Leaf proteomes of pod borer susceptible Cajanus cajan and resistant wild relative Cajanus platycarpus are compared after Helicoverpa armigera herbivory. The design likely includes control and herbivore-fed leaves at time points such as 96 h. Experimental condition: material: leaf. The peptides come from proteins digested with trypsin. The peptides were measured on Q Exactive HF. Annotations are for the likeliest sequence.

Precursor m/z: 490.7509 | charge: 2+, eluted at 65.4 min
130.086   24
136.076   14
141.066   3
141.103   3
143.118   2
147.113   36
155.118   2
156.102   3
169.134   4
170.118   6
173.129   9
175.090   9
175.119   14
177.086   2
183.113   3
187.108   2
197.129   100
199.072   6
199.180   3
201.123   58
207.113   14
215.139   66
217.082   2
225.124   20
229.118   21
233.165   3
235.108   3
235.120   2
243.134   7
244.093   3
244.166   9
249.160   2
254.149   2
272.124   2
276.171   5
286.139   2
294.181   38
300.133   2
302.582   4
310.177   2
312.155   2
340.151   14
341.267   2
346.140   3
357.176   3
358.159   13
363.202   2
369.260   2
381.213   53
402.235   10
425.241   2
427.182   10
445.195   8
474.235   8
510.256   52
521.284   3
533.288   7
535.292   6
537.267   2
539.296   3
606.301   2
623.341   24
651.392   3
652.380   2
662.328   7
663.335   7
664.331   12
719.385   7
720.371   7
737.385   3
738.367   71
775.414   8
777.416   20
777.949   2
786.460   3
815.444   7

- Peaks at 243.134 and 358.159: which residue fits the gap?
  The step is 115.025; aspartate (D) has residue mass 115.027 and matches it.

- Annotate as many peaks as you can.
  147.113 -> y1 +K, 294.181 -> y2 +F, 381.213 -> y3 +S, 510.256 -> y4 +E, 623.341 -> y5 +I, 738.367 -> y6 +D, 243.134 -> b2 +EI, 358.159 -> b3 +D, 130.086 -> y1-NH3, 276.171 -> y2-H2O, 363.202 -> y3-H2O, 225.124 -> b2-H2O, 340.151 -> b3-H2O, 215.139 -> a2, 199.072 -> internal ES-H2O, 201.123 -> internal ID-CO, 207.113 -> internal SF-CO, 217.082 -> internal ES, 229.118 -> internal ID, 235.108 -> internal SF, 445.195 -> internal DIES

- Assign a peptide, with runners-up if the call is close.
  EIDIESFK, probability 99%

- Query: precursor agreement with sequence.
  The deviation from the calculated m/z of 490.7504 is +1.0 ppm.

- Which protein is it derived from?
  NADH:ubiquinone reductase (non-electrogenic) (KK1_022462, A0A151TP65), residues 197 to 204.

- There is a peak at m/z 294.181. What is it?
  What appears at m/z 294.181 is y2, namely the last 2 residues (FK), charge 1+.

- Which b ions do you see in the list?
  b2 and b3.